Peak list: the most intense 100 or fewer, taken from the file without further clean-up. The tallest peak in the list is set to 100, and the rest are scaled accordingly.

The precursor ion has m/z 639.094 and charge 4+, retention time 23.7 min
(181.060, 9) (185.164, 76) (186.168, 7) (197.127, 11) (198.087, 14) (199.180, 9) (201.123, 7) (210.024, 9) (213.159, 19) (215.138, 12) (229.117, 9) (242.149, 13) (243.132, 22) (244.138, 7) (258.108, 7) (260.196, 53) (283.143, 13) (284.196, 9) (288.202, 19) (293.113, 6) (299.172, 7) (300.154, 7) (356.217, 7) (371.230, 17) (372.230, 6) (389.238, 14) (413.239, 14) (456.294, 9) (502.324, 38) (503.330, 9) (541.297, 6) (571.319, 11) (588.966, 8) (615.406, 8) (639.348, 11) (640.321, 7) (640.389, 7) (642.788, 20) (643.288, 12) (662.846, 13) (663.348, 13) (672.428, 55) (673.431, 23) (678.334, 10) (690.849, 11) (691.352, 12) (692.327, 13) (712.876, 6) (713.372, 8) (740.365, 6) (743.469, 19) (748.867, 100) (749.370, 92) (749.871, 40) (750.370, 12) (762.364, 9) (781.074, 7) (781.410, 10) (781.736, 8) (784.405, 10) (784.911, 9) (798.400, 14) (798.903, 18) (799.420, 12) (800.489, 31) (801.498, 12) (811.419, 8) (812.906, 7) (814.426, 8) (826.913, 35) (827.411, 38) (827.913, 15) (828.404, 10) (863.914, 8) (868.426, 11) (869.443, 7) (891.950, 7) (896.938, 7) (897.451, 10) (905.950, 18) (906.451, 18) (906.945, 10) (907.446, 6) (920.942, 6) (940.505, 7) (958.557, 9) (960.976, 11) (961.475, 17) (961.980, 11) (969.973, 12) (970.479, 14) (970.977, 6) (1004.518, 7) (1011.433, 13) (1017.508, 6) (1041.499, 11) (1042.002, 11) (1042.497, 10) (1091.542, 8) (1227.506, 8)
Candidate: IVSRPEELREDD(cam)VGTGAGLLEIK (0.50) / IVSRPEELRED(cam)DVGTGAGLLEIK (0.10) / IVSRPEELRE(cam)DDVGTGAGLLEIK (0.05)
Observed mass: 2552.347 Da
Fragment annotation for the leading candidate:
260.196	y(2)
389.238	y(3)
502.324	y(4)
615.406	y(5)
672.428	y(6)
743.469	y(7)
800.489	y(8)
958.557	y(10)
781.074	y(21)+++
213.159	b(2)
456.294	b(4)
811.419	b(7)
662.846	b(11)++
748.867	b(12)++
798.400	b(13)++
826.913	b(14)++
905.950	b(16)++
969.973	b(18)++
371.230	y(3)-H2O
740.365	b(12)-NH3++
868.426	b(15)-H2O++
896.938	b(16)-H2O++
897.451	b(16)-NH3++
960.976	b(18)-H2O++
961.475	b(18)-NH3++
1017.508	b(19)-H2O++
185.164	a(2)
215.138	internal EL-CO
242.149	internal AGL
243.132	internal EL
244.138	internal SR
284.196	internal GLL
299.172	internal GAGL
356.217	internal LLE
413.239	internal GLLE
186.168	a(2) isotope
372.230	y(3)-H2O isotope
503.330	y(4) isotope
663.348	b(11)++ isotope
673.431	y(6) isotope
749.370	b(12)++ isotope
749.871	b(12)++ 2nd isotope
750.370	b(12)++ 3rd isotope
781.410	y(21)+++ isotope
798.903	b(13)++ isotope
801.498	y(8) isotope
827.411	b(14)++ isotope
827.913	b(14)++ 2nd isotope
906.451	b(16)++ isotope
906.945	b(16)++ 2nd isotope
907.446	b(16)++ 3rd isotope
961.980	b(18)-NH3++ isotope
970.479	b(18)++ isotope
970.977	b(18)++ 2nd isotope

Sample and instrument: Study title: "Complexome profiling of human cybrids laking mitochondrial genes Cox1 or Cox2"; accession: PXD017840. Taxon: Homo sapiens. Sample details: run type: fraction series; strain: 143B osteosarcoma-derived cybrid; genotype: lacking mitochondrial MT-CO1 (Cox1); extract: blue-native gel slice, in-gel tryptic digest; fraction: 36. Peptides were generated by digestion with trypsin. MS instrument: Q Exactive | fragmentation: HCD.